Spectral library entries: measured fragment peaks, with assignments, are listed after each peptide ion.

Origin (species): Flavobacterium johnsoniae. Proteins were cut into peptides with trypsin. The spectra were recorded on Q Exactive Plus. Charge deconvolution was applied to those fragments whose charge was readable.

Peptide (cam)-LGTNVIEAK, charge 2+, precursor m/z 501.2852
70.066 15
72.081 22 immonium V
73.251 3
74.061 12 immonium T
84.045 9 immonium E-18
84.081 45 immonium K-17
86.097 60 immonium L/I
87.056 8 immonium N
88.040 9
97.829 5
98.097 5
101.071 9
110.072 6
111.040 3
113.999 3
120.081 20
129.102 56 y1-18
130.086 17 y1-17
136.076 43
141.103 5
142.086 13
143.118 100 a1
147.112 21 y1
157.134 5
169.097 3
173.128 3
175.119 6
187.144 22
197.128 3
200.140 6 a2
201.123 8 y2-17
202.417 3
204.134 5
207.113 8
210.025 4
210.120 3 b2-18
215.139 6
218.150 12 y2
221.129 3
223.144 5
228.134 9 b2
235.108 16
249.160 8
250.120 7
258.144 10
260.197 7
283.144 6
315.168 3
329.182 5 b3
365.660 3
382.548 3
394.045 6
441.259 8
460.273 8 y4
469.772 4
542.290 8 b5
673.385 9 y6
723.398 5
725.345 4
735.371 3
774.437 6 y7
786.182 4
813.447 4 y8-18
831.455 38 y8
Reliability: 0.90

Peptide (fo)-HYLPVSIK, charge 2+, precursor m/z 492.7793
69.071 3
70.066 17 immonium P
72.081 12 immonium V
74.061 3
84.045 5
84.081 25 immonium K-17
86.097 87 immonium L/I
87.056 4
97.830 3
101.071 3
104.050 6
110.071 47 immonium H
120.081 12
127.087 3
129.102 35 y1-18
130.086 32 y1-17
133.076 79
136.075 16 immonium Y
138.066 14 a1
143.118 3
147.113 61 y1
166.061 100 b1
169.134 3 int PV-28
173.128 3
177.102 2
197.129 8 int PV
200.139 3
242.150 3
260.196 13 y2
266.150 5 int PVS-18
273.133 4
284.160 14 int PVS
301.129 24 a2
311.114 13 b2-18
329.124 99 b2
347.229 25 y3
357.181 3
369.249 4
379.234 13
396.203 5
397.247 7 int LPVS
414.213 14 a3
421.992 3
424.198 8 b3-18
442.208 41 b3
452.246 3
539.262 4 b4
543.349 69 y5
620.315 5 b5-18
628.376 3
638.326 5 b5
638.422 3 y6-18
656.433 41 y6
679.349 3
689.338 12
707.350 19 b6-18
725.358 4 b6
802.415 2
819.494 17 y7
820.479 6
854.508 77
956.556 38
966.541 65
984.549 29 parent
Reliability: 0.90